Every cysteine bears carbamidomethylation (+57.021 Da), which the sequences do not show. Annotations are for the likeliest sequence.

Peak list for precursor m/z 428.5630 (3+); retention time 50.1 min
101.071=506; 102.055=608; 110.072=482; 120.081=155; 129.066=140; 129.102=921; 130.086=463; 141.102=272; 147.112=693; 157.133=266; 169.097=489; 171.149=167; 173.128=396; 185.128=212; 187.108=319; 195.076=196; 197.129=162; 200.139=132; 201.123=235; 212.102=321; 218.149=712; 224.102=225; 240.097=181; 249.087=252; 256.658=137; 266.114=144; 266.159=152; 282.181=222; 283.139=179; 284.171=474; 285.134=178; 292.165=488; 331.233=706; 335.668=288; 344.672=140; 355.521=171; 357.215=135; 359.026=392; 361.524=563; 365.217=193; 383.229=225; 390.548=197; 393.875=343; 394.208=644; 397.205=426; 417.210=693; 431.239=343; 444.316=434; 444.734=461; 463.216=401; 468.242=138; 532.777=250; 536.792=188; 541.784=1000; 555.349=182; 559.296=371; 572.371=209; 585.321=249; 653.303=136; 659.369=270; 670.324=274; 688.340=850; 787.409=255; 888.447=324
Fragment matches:
- y1+, 147.11
- y2+, 284.17
- y3+, 431.24
- y4+, 559.30
- y5+, 688.34
- y5++, 344.67
- y6+, 787.41
- y6++, 394.21
- y7+, 888.45
- y7++, 444.73
- y9++, 536.79
- y10++, 585.32
- y10+++, 390.55
- b2+, 212.10
- b3+, 283.14
- y1-H2O+, 129.10
- y1-NH3+, 130.09
- y2-H2O+, 266.16
- y5-H2O+, 670.32
- y5-H2O++, 335.67
- b2-NH3+, 195.08
- b3-NH3+, 266.11
- internal PAL, 282.18
- internal PALT, 383.23
- Imm-Q, 101.07
- Imm-E, 102.06
- Imm-H, 110.07
- Imm-F, 120.08
Best hit: NPALTVEQFHK - 99%
Modifications: none
Calculated mass: 1282.6670 Da
From protein: EthD domain-containing protein (Mp_4g05500, A0AAF6B6N6)
Precursor neutral mass: 1282.667 Da
Probable co-eluting peptide: LKDVEQQILAK, 3+, precursor 428.92. Ions: y2+ 218.15, y3+ 331.23, b3+ 357.22, y4+ 444.32, y5+ 572.37

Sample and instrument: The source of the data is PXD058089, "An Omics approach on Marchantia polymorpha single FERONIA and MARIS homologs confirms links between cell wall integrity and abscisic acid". Sample: Marchantia polymorpha. Sample conditions: run type: fraction series; material: thallus with rhizoids; pooled conditions: Tak-1, Tak-2, Mpfer-1, Mpmri-1; extract: strong cation exchange fractionation; fraction: SCX fraction 8. Proteolysis: trypsin. MS2 spectra: HCD, acquired on Q Exactive Plus.